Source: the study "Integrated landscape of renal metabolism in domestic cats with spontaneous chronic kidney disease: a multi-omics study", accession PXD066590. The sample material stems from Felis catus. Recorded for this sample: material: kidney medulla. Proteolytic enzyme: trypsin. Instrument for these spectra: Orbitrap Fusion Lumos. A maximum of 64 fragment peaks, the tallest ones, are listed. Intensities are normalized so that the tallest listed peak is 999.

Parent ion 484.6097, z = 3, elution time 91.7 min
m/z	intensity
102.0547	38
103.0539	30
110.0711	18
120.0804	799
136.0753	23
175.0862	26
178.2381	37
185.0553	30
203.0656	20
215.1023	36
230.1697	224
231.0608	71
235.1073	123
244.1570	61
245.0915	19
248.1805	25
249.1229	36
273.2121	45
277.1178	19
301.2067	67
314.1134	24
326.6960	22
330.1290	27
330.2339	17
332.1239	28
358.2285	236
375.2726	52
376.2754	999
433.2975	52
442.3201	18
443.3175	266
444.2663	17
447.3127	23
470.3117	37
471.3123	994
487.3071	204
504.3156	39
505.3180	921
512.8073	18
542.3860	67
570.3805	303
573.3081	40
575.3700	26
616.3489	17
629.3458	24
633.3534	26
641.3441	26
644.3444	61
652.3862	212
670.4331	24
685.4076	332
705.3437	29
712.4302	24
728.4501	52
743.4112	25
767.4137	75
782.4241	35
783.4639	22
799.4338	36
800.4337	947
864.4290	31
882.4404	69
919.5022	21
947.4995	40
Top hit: [+229.1629]-AGLVDDFEK[+229.1629] [0.99]
Bonds covered: 8 of 8 | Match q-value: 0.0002 | Species: Felis catus
Assignments: Imm-E = 102.0547; Imm-F = 120.0804; internal DD-CO = 203.0656; internal VD = 215.1023; tag ion = 230.1697; internal DD = 231.0608; y2-H2O^2+ = 244.1570; internal FE-CO = 249.1229; a1 = 273.2121; internal FE = 277.1178; b1 = 301.2067; y3^2+ = 326.6960; internal VDD = 330.1290; a2 = 330.2339; b2 = 358.2285; y1 = 376.2754; a3 = 443.3175; b3 = 471.3123; y2-H2O = 487.3071; y2 = 505.3180; a4 = 542.3860; b4 = 570.3805; y3 = 652.3862; b5 = 685.4076; y4 = 767.4137; b6-H2O = 782.4241; b6 = 800.4337; y5-H2O = 864.4290; y5 = 882.4404; a7 = 919.5022; b7 = 947.4995